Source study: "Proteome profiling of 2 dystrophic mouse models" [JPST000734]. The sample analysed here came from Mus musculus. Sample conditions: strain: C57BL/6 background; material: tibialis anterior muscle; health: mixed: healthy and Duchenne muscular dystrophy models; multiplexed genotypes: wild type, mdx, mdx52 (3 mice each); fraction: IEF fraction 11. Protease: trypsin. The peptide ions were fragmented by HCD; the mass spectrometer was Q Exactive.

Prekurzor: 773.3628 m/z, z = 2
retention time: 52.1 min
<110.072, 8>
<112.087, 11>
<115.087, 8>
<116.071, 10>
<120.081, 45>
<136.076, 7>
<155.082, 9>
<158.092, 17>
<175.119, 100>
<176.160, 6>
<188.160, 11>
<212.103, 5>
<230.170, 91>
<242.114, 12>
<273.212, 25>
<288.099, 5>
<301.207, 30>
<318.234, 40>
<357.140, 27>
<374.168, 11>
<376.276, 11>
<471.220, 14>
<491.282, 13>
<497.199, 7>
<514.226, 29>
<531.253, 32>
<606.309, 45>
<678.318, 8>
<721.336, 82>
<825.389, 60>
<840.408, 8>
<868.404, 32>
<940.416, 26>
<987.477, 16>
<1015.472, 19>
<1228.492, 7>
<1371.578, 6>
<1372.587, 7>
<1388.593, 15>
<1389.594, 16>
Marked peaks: 112.087: imm R-17, 120.081: imm F, 155.082: int PG, 158.092: y(1)-17, 175.119: y(1), 230.170: whole tag, 242.114: int PGS, 273.212: a(1), 301.207: b(1), 357.140: int PGSD, 491.282: b(2), 514.226: y(5)-17, 531.253: y(5), 606.309: b(3), 678.318: y(6), 721.336: b(4), 825.389: y(7), 840.408: a(5), 868.404: b(5), 940.416: y(8), 987.477: a(6), 1015.472: b(6), 1228.492: y(10)-17
What it could be: {"(tmt)-AW(kyn)DDFFPGSDR": 0.90}
Mods: a TMT 6/10/11-plex tag on the N-terminus and oxidation to kynurenine on W2 | Molecular formula: C67[13C]4H97N16[15N]O22 | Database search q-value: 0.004 | From protein: PRA1 family protein 3 (Arl6ip5, Q8R5J9) | Residues: 10-20 | Organism: Mus musculus | Measured neutral mass: 1544.711 Da